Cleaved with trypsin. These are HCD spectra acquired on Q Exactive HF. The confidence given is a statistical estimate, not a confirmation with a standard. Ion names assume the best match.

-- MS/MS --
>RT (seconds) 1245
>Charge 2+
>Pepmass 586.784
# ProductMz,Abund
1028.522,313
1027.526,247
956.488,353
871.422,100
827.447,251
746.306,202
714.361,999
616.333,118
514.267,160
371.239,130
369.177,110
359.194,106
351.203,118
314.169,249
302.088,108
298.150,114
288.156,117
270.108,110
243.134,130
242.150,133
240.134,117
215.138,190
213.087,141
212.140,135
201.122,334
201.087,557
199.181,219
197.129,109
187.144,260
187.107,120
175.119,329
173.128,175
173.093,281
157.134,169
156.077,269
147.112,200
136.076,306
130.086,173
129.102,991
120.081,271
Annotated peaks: {"120.081": "Imm-F", "156.077": "y1", "173.093": "a2", "201.087": "b2", "298.150": "y3", "314.169": "b3", "746.306": "y7"}
Candidate sequences:
- AEIIDAFDAAH, 99%
PTMs: none
Molecular formula: C52H77N13O18
Theoretical neutral mass: 1171.5510 Da
Intensity explained: 20%
Cleavages seen: 5 of 10
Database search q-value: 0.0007
Order not shown by the fragments: A1-E2, D5-D8